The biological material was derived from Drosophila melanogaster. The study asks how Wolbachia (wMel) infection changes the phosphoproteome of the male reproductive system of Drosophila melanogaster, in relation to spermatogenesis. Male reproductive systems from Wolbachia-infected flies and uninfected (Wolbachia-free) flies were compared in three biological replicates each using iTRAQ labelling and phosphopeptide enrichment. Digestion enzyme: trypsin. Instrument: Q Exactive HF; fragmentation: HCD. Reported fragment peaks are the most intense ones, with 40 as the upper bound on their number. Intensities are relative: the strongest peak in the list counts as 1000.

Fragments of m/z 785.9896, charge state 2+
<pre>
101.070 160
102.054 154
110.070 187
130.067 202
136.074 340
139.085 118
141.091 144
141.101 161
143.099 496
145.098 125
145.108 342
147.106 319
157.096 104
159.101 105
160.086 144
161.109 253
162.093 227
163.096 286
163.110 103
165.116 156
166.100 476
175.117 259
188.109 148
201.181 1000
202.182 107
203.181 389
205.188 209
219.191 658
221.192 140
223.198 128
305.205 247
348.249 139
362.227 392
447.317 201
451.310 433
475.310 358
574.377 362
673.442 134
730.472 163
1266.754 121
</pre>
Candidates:
- (+304.21)-GLVVGVYQK(+304.21) - 99%
Matched intensity: 26%
Cleavages seen: 5 of 8
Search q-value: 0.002
Protein: Cytosol aminopeptidase (S-Lap4, Q95R35)
Location: 37-45
Precursor neutral mass: 1569.965 Da
Order not shown by the fragments: G5-Q8
Fragment assignments: immonium Q 101.070; immonium Y 136.074; intact tag 305.205; b1 362.227; a2 447.317; y1 451.310; b2 475.310; b3 574.377; b4 673.442